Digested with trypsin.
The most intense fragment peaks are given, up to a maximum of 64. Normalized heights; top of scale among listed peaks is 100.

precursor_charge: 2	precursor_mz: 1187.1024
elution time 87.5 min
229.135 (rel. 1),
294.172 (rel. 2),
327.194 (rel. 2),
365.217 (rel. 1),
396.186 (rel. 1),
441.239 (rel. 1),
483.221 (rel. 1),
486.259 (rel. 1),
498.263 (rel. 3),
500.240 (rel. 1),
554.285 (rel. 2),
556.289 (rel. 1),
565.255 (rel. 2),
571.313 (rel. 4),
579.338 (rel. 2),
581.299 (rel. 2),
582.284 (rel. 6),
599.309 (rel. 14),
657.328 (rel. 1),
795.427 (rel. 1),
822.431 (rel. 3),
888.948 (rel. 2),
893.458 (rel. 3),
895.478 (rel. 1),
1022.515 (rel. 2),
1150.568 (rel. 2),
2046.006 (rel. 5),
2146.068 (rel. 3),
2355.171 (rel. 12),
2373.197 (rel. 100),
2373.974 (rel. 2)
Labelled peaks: 365.217 -> y3, 579.338 -> y5, 822.431 -> y7, 893.458 -> y8, 1022.515 -> y9, 1150.568 -> y10, 2146.068 -> y20, 327.194 -> b3, 441.239 -> b4, 498.263 -> b5, 599.309 -> b6, 795.427 -> b8, 581.299 -> b6-H2O, 582.284 -> b6-NH3, 571.313 -> a6
Potential peptides:
1) NIVNGTPVEDALQEAQDTLAFK	0.90
Matched intensity: 27%; Measured neutral mass: 2372.190 Da; Termini: one end was not made by the enzyme